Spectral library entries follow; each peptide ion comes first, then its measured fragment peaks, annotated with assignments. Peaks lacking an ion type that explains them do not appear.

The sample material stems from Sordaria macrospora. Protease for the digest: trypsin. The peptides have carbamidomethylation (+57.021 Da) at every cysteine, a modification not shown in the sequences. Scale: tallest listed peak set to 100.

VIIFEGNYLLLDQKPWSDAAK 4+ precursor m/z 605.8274
> 185.164   31 <a2>
> 199.180   14 <int(II-28)>
> 213.160   21 <b2>
> 218.150   4 <y2>
> 227.174   9 <int(II)>
> 233.164   8 <int(IF-28)>
> 244.093   7 <int(DQ)>
> 261.159   5 <int(IF)>
> 277.119   5 <int(FE)>
> 289.187   9 <y3>
> 326.245   3 <b3>
> 335.135   3 <int(GNY)>
> 357.176   5 <int(LDQ)>
> 486.195   3 <int(PWSD)>
> 491.246   3 <y5>
> 507.256   3 <y9-17^2>
> 628.269   3 <int(PWSDAA)>
> 677.328   3 <y6>
> 756.376   4 <y7-18>
> 773.413   7 <b7>
> 774.378   100 <y7>
> 902.460   12 <y8>
> 919.471   3 <b8-17>
> 936.474   18 <b8>
> 1030.529   4 <y9>
> 1145.555   19 <y10>
> 1258.635   22 <y11>
> 1371.710   16 <y12>
Probability correct: 99%

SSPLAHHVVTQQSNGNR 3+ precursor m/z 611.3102
> 147.076   44 <a2>
> 175.071   26 <b2>
> 183.149   23 <int(PL-28)>
> 211.143   15 <int(PL)>
> 230.113   10 <int(TQ)>
> 346.180   11 <y3>
> 415.219   8 <b8^2>
> 419.240   20 <int(PLAH)>
> 460.226   22 <y4>
> 547.258   85 <y5>
> 556.297   34 <int(PLAHH)>
> 620.311   11 <y11^2>
> 655.366   32 <int(PLAHHV)>
> 658.288   19 <y6-17>
> 675.316   74 <y6>
> 724.356   10 <y13^2>
> 730.362   17 <b7>
> 780.900   11 <y14^2>
> 786.343   20 <y7-17>
> 803.377   32 <y7>
> 829.428   57 <b8>
> 887.389   15 <y8-17>
> 904.417   100 <y8>
> 928.492   12 <b9>
> 986.454   16 <y9-17>
> 1003.487   70 <y9>
> 1102.559   38 <y10>
> 1239.614   34 <y11>
> 1376.675   19 <y12>
Probability correct: 99%

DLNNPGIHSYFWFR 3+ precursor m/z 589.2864
> 155.081   6 <int(PG)>
> 175.119   7 <y1>
> 201.123   100 <a2>
> 225.097   3 <int(HS)>
> 228.134   3 <int(LN)>
> 229.093   7 <int(NN)>
> 229.118   14 <b2>
> 268.164   3 <int(PGI)>
> 269.124   3 <int(NPG)>
> 322.185   4 <y2>
> 343.159   3 <b3>
> 405.226   4 <int(PGIH)>
> 508.266   8 <y3>
> 512.738   4 <y7-18^2>
> 521.747   13 <y7^2>
> 606.800   4 <y9^2>
> 646.320   7 <y10-18^2>
> 655.328   52 <y4>
> 760.850   4 <y12-17^2>
> 769.362   3 <y12^2>
> 818.398   16 <y5>
> 905.430   57 <y6>
> 1042.488   61 <y7>
> 1155.566   10 <y8>
> 1212.588   15 <y9>
> 1309.647   13 <y10>
Probability correct: 99%

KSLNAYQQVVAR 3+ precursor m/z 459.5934
> 136.076   100 <immonium Y>
> 158.092   4 <y1-17>
> 175.119   25 <y1>
> 246.156   18 <y2>
> 292.130   7 <int(YQ)>
> 328.198   4 <y3-17>
> 345.224   68 <y3>
> 386.202   5 <int(SLNA)>
> 426.234   8 <b4-17>
> 443.259   4 <b4>
> 444.293   53 <y4>
> 496.288   6 <b5-18>
> 497.274   23 <b5-17>
> 514.299   61 <b5>
> 555.324   13 <y5-17>
> 572.351   70 <y5>
> 660.340   9 <b6-17>
> 677.363   32 <b6>
> 683.384   35 <y6-17>
> 700.411   26 <y6>
> 805.426   16 <b7>
> 933.472   10 <b8>
Probability correct: 99%

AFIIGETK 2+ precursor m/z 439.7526
> 84.081   4 <immonium K-17>
> 86.097   61 <immonium L/I>
> 120.081   79 <immonium F>
> 129.102   8 <y1-18>
> 130.087   3 <y1-17>
> 147.113   7 <y1>
> 191.118   100 <a2>
> 199.181   16 <int(II-28)>
> 219.112   57 <b2>
> 227.174   6 <int(II)>
> 230.149   8 <y2-18>
> 233.164   12 <int(FI-28)>
> 248.160   37 <y2>
> 261.159   2 <int(FI)>
> 288.118   4 <int(GET)>
> 300.156   5 <int(IGE)>
> 332.196   10 <b3>
> 359.192   5 <y3-18>
> 401.205   4 <int(IGET)>
> 416.212   3 <y4-18>
> 434.224   46 <y4>
> 529.298   3 <y5-18>
> 547.308   51 <y5>
> 642.374   3 <y6-18>
> 660.391   45 <y6>
Probability correct: 99%